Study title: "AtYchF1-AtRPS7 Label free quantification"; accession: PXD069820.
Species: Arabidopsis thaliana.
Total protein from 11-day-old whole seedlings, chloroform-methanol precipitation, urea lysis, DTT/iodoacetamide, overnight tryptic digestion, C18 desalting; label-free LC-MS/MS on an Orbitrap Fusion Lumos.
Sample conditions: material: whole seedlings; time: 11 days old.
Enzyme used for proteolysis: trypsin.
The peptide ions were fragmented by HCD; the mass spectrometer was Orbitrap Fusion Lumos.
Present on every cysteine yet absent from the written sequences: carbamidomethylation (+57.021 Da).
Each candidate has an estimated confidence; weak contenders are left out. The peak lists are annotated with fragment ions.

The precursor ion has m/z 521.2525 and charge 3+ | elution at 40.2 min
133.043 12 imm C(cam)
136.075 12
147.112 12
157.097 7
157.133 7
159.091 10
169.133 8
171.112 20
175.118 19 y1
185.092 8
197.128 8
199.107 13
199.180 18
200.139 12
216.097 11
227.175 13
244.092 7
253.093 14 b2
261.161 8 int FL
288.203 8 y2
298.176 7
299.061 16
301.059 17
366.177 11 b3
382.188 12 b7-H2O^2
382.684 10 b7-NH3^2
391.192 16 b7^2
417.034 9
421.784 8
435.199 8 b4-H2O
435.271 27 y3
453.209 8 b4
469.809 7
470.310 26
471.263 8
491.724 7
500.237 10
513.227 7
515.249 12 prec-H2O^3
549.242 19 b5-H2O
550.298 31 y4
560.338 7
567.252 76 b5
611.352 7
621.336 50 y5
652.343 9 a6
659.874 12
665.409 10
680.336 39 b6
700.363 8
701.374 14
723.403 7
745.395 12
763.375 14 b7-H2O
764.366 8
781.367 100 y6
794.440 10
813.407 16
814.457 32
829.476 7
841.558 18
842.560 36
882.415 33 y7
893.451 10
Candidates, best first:
1) HDISNLTCADFLR (prob. 99%)
PTMs: only the fixed ones
Chemical formula: C66H104N20O22S
Calculated mass: 1560.7355 Da
Cleavage: one end was not made by the enzyme